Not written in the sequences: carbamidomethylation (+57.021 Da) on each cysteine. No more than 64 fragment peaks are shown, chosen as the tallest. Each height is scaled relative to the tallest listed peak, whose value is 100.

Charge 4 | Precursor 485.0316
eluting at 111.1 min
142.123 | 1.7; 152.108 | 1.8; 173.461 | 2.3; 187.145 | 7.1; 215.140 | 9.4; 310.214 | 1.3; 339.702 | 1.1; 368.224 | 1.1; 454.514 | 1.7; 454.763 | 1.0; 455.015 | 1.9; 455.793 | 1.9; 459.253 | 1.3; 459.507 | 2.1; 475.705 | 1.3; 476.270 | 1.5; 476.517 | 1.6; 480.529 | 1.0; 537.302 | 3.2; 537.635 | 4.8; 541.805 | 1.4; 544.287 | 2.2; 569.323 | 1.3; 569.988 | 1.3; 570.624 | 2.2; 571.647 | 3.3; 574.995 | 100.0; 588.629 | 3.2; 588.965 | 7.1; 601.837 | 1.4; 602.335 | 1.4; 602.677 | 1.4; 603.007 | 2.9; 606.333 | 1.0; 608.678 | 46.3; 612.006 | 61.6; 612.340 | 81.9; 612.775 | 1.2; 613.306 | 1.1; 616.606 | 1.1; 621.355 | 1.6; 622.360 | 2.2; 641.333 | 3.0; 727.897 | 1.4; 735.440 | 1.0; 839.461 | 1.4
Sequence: LTLRPDQQLHIFNTLK
Estimated confidence: very likely, 85%
Close rivals: none of these, long shot, 15%
Formula: C88H145N25O24
Calculated mass: 1936.0894 Da
Error: +4.1 ppm
Share of listed intensity explained: 48%
Backbone bonds with an ion: 7 of 15
From protein: Phosphatidate cytidylyltransferase 2 (Cds2, Q99L43)
Location: 413-428
Residues whose order the peaks leave open: R4-D6, Q7-H10, F12-T14, L15-K16
Peak annotations:
142.123 | 1.7 unknown; 152.108 | 1.8 unknown; 173.461 | 2.3 unknown; 187.145 | 7.1 a2; 215.140 | 9.4 b2; 310.214 | 1.3 b3-18; 339.702 | 1.1 b6-18(2+); 368.224 | 1.1 y6(2+); 454.514 | 1.7 unknown; 454.763 | 1.0 unknown; 455.015 | 1.9 unknown; 455.793 | 1.9 unknown; 459.253 | 1.3 unknown; 459.507 | 2.1 unknown; 475.705 | 1.3 unknown; 476.270 | 1.5 unknown; 476.517 | 1.6 unknown; 480.529 | 1.0 p-18(4+); 537.302 | 3.2 y13(3+); 537.635 | 4.8 y13(3+) M+1; 541.805 | 1.4 unknown; 544.287 | 2.2 unknown; 569.323 | 1.3 unknown; 569.988 | 1.3 unknown; 570.624 | 2.2 unknown; 571.647 | 3.3 unknown; 574.995 | 100.0 y14(3+); 588.629 | 3.2 unknown; 588.965 | 7.1 unknown; 601.837 | 1.4 b10(2+); 602.335 | 1.4 b10(2+) M+1; 602.677 | 1.4 unknown; 603.007 | 2.9 unknown; 606.333 | 1.0 unknown; 608.678 | 46.3 y15(3+); 612.006 | 61.6 unknown; 612.340 | 81.9 unknown; 612.775 | 1.2 unknown; 613.306 | 1.1 unknown; 616.606 | 1.1 unknown; 621.355 | 1.6 y10(2+); 622.360 | 2.2 y5; 641.333 | 3.0 unknown; 727.897 | 1.4 unknown; 735.440 | 1.0 y6; 839.461 | 1.4 b14(2+)

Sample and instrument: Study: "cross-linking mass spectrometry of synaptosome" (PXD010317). The sample was obtained from Mus musculus. Sample details: run type: fraction series; strain: C57BL/6; material: cerebellum; extract: synaptosome fraction; treatment: DSSO cross-linking; fraction: SCX fraction 19. Digestion was done with trypsin. Acquisition: CID on LTQ Orbitrap Elite.